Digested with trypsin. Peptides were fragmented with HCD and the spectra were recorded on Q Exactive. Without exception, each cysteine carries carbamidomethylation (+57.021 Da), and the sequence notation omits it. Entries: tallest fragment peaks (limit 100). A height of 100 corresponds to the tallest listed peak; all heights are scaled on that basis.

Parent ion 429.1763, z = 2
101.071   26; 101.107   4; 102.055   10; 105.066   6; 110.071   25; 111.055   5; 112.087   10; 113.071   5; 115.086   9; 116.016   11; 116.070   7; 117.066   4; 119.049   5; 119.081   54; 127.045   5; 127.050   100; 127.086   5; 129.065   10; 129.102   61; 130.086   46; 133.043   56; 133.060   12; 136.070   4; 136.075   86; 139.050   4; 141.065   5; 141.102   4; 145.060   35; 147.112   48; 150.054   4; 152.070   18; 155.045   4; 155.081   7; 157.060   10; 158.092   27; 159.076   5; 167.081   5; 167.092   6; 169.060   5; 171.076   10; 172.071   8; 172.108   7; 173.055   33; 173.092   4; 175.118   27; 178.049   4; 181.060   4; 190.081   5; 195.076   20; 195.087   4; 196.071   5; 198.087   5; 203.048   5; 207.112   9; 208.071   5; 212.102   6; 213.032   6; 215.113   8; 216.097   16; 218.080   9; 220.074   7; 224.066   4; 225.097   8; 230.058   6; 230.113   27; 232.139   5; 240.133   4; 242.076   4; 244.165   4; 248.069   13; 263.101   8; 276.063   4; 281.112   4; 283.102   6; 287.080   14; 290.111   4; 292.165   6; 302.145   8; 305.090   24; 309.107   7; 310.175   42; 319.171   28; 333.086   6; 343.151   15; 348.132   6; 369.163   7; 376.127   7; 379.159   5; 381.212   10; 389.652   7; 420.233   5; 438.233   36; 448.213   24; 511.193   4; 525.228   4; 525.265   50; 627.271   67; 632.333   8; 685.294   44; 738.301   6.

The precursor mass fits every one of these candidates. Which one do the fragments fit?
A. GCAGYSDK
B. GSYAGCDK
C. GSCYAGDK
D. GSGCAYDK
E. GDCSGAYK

E fits best. Count of matched b and y ions: 1 for A, 3 for B, 3 for C, 2 for D and 9 for E.

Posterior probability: 0.99
Marked peaks: 136.075 [imm. Y], 129.102 [y1-H2O], 133.043 [imm. C(cam)], 525.265 [y5], 147.112 [y1], 130.086 [y1-NH3], 685.294 [y6], 310.175 [y2], 438.233 [y4], 145.060 [a2], 173.055 [b2], 305.090 [a3], 216.097 [int(SGA)], 343.151 [y6++], 381.212 [y3], 376.127 [int(CSGA)], 292.165 [y2-H2O], 333.086 [b3], 198.087 [int(SGA-H2O)], 379.159 [int(SGAY)], 155.045 [b2-H2O], 101.107 [imm. K]